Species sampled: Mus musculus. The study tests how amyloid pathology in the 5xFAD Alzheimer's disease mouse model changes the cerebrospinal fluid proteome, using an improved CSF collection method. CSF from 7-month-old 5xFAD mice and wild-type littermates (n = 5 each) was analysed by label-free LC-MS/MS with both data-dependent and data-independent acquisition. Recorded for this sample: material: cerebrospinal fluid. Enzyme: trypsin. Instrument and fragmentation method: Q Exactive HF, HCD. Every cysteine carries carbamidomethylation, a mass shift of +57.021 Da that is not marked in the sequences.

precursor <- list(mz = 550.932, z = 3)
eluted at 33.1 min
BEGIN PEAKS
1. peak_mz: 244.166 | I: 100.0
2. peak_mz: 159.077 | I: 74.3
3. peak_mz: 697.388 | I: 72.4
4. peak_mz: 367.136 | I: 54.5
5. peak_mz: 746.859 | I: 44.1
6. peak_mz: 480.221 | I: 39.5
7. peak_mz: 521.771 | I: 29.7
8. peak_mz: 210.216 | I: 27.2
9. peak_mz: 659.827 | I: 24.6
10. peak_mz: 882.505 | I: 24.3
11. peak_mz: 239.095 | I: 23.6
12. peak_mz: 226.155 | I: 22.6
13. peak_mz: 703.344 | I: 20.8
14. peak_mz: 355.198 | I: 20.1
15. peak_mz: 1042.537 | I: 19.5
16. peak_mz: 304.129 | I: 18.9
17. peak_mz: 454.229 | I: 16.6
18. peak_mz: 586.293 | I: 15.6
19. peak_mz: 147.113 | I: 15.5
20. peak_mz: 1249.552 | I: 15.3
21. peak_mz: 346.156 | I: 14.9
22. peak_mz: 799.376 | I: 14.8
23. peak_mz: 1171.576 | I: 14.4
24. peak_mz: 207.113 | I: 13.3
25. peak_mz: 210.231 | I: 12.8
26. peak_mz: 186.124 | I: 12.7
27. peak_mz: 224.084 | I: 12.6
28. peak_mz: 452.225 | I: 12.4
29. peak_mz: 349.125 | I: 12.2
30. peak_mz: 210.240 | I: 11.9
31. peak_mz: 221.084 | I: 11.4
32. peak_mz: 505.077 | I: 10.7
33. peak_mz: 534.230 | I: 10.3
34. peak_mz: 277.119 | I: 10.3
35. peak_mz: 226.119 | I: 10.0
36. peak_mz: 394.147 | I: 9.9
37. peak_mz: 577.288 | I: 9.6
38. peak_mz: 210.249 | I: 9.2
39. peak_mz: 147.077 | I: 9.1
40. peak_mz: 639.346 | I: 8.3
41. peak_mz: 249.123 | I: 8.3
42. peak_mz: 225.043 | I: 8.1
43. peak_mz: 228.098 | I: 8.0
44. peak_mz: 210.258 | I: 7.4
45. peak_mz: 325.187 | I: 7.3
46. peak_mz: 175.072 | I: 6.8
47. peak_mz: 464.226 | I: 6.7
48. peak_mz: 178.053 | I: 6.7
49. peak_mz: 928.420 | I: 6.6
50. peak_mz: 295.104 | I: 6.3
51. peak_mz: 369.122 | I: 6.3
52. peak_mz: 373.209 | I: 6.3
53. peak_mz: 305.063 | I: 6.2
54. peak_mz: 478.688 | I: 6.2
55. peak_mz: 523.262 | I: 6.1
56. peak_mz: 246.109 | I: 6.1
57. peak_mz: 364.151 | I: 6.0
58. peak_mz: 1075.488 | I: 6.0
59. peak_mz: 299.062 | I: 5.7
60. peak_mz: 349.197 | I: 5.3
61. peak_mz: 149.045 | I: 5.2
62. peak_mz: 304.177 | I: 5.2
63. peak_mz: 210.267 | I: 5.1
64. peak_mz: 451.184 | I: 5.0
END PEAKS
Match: SASSFECGKPQVEPK, probability 0.99
Molecular formula: C70H111N19O25S | Monoisotopic mass: 1649.7719 Da | Intensity explained: 60% | Bond coverage: 10 of 14 | Protein match: Plasminogen (Plg, P20918) | Taxon: Mus musculus | Precursor neutral mass: 1649.774 Da | Peptide ends: one end was not made by the enzyme | Order taken from the database: S1-A2, G8-K9, P10-V12
Assigned peaks:
  147.113 y(1)
  244.166 y(2)
  373.209 y(3)
  697.388 y(6)
  349.197 y(6)^2
  882.505 y(8)
  1042.537 y(9)
  521.771 y(9)^2
  1171.576 y(10)
  586.293 y(10)^2
  659.827 y(11)^2
  703.344 y(12)^2
  746.859 y(13)^2
  159.077 b(2)
  246.109 b(3)
  226.155 y(2)-H2O
  355.198 y(3)-H2O
  577.288 y(10)-H2O^2
  228.098 b(3)-H2O
  147.077 int SS-CO
  175.072 int SS
  186.124 int GK
  226.119 int PQ
  249.123 int FE-CO
  277.119 int FE
  325.187 int PQV
  346.156 int CGK
  364.151 int SFE
  451.184 int SSFE
  454.229 int PQVE